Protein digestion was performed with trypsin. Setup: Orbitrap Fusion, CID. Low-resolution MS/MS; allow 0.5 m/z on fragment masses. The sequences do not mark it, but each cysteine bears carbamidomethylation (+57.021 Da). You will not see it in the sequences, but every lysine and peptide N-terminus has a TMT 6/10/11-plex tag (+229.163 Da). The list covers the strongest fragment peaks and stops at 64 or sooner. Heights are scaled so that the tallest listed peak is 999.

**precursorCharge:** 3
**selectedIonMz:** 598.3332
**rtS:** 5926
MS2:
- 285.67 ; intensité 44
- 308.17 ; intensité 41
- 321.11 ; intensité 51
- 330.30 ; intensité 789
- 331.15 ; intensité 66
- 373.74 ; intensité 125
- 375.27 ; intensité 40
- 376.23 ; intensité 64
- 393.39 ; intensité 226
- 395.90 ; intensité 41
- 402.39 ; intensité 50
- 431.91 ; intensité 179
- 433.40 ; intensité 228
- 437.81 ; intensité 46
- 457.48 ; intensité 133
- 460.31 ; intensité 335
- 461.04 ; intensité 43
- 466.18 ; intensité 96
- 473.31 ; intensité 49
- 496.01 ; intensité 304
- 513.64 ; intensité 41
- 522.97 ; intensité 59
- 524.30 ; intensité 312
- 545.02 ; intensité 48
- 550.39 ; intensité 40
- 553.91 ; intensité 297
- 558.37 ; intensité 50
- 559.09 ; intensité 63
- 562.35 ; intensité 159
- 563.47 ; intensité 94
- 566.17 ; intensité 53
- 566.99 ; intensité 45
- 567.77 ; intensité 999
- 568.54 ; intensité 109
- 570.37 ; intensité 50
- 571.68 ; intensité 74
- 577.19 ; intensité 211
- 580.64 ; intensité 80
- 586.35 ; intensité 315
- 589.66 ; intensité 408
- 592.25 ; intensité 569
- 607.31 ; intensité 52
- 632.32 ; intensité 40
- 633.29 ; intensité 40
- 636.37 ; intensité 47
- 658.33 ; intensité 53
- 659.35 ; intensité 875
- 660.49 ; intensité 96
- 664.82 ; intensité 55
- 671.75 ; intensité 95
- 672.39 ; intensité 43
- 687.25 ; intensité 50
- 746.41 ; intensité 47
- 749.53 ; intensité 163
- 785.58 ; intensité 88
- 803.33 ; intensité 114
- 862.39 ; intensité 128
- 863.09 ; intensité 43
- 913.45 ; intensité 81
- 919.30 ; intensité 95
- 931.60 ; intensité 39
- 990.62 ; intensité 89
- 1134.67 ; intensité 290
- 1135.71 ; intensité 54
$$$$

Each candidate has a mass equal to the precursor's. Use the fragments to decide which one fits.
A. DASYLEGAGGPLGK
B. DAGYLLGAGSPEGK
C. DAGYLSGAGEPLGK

B. Matched b and y ion counts: 2 for A, 20 for B and 7 for C.

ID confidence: 99%
Assigned peaks: y4(2+) 330.30; y5(2+) 373.74; y1 376.23; y6(2+) 402.39; b6(2+) 431.91; y2 433.40; y7(2+) 437.81; y8-H2O(2+) 457.48; b7(2+) 460.31; y8(2+) 466.18; b3 473.31; b8(2+) 496.01; y9(2+) 522.97; b9(2+) 524.30; y3 562.35; b10(2+) 567.77; precursor-H2O(3+) 592.25; b4 636.37; y4 659.35; y4 M+1 660.49; b12-H2O(2+) 671.75; y5 746.41; b5 749.53; y6-H2O 785.58; y6 803.33; b6 862.39; b7 919.30; y8 931.60; b8 990.62; b10 1134.67; b10 M+1 1135.71